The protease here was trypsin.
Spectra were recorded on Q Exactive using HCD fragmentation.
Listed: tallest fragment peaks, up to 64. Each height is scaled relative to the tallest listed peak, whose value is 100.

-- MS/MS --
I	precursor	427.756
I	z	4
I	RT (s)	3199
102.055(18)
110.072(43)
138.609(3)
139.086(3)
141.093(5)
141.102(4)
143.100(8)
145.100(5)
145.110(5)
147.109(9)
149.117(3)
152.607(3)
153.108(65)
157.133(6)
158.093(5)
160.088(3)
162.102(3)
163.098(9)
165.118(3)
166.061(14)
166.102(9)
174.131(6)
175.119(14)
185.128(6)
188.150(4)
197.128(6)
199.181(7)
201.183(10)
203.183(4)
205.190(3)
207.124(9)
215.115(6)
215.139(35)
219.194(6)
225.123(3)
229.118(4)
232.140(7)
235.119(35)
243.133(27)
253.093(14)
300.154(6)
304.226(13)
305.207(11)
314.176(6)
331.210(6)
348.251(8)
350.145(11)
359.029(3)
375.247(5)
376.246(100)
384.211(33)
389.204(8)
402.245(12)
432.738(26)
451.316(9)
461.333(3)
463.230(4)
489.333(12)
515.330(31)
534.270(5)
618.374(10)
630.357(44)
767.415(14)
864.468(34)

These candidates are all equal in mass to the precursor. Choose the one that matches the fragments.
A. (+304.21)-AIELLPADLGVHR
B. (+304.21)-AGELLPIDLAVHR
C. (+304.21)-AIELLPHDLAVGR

Answer: C
Matching the b and y ions to the spectrum gives 8 for A, 2 for B and 13 for C.

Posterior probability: 0.99
Assigned peaks: 175.119 y1 +R | 232.140 y2 +G | 331.210 y3 +V | 402.245 y4 +A | 515.330 y5 +L | 630.357 y6 +D | 767.415 y7 +H | 384.211 y7^2+ | 864.468 y8 +P | 432.738 y8^2+ | 376.246 b1 +(+304.21)-A | 489.333 b2 +I | 618.374 b3 +E | 158.093 y1-NH3 | 215.115 y2-NH3 | 348.251 a1 | 461.333 a2 | 157.133 int(LA-CO) | 185.128 int(LA) | 207.124 int(PH-CO) | 215.139 int(IE-CO) | 225.123 int(IE-H2O) | 229.118 int(DL) | 235.119 int(PH) | 243.133 int(IE) | 253.093 int(HD) | 300.154 int(DLA) | 350.145 int(PHD) | 463.230 int(LPHD) | 534.270 int(PHDLA) | 102.055 imm. E | 110.072 imm. H